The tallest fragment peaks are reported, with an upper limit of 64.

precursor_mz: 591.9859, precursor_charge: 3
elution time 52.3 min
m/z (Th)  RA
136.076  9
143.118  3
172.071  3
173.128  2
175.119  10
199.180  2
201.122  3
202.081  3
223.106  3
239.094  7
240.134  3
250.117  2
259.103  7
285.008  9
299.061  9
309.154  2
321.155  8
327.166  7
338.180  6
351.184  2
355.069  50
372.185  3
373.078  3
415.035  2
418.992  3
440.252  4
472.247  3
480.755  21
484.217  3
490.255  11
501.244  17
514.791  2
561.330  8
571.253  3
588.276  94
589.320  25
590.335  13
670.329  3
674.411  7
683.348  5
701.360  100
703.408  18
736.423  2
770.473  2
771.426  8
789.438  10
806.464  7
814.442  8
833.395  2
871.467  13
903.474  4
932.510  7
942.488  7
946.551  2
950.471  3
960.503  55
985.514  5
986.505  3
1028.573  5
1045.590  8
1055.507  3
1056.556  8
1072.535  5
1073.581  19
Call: RWFVLSNGLLSYYR (99%)
PTMs: none
Chemical formula: C85H124N22O20
Calculated mass: 1772.9362 Da
Mass error: -0.2 ppm
Bond coverage: 11 of 13
From protein: Oxysterol-binding protein 1 (OSBP, P22059)
Protein positions: 108-121
Precursor neutral mass: 1772.936 Da
Peak assignments:
136.08	Imm-Y
172.07	int NG
173.13	int LS-CO
175.12	y1+
201.12	int LS
202.08	int SN
259.10	int SNG
321.16	y2-NH3+
338.18	y2+
351.18	y5++
372.19	int LSNG
472.25	b3-H2O+
480.76	b8++
484.22	y3-NH3+
490.26	b3+
501.24	y3+
561.33	a4+
571.25	y4-NH3+
588.28	y4+
589.32	b4+
683.35	y5-H2O+
701.36	y5+
771.43	b6-H2O+
789.44	b6+
814.44	y6+
871.47	y7+
903.47	b7+
932.51	a8+
942.49	b8-H2O+
960.50	b8+
985.51	y8+
1045.59	a9+
1055.51	y9-NH3+
1056.56	b9-NH3+
1072.54	y9+
1073.58	b9+

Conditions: Organism(s): Homo sapiens. The protease used was trypsin. Ions fragmented via HCD.